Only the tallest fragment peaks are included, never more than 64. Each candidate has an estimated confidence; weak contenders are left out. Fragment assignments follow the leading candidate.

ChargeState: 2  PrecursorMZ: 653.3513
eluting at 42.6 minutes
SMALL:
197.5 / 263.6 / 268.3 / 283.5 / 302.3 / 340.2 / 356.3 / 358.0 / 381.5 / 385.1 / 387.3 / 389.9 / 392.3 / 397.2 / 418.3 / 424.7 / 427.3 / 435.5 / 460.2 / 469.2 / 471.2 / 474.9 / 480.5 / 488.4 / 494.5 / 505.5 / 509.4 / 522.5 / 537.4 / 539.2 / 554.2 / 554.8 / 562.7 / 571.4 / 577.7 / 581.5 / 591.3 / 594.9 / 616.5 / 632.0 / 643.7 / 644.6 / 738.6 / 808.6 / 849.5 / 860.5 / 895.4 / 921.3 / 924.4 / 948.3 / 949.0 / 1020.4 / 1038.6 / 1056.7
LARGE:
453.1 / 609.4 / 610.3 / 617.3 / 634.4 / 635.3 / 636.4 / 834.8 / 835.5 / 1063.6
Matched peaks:
835.5  y7
609.4  y5
1063.6  y9
471.2  b4
268.3  y2
738.6  y6
480.5  y4
340.2  b3-H2O
1038.6  b9
591.3  y5-H2O
Peptide call: ELDLPEELVSR(+6), probability 99%
Modified residues: a heavy SILAC label on R11 | Monoisotopic mass: 1304.6919 Da | Precursor mass error: -3.0 ppm | Share of listed intensity explained: 33% | Backbone bonds with an ion: 6 of 10 | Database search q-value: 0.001 | Organism: Mus musculus

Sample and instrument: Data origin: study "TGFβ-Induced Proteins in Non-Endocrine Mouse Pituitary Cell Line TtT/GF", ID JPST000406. Source species: Mus musculus. Sample conditions: strain: TtT/GF; material: cultured cells; silac mix: vehicle (light) and TGFβ (heavy); fraction: fraction 1. Proteins were cut into peptides with trypsin. Spectra were acquired on LTQ Orbitrap. Fragments were measured at unit resolution, so match them within 0.5 m/z.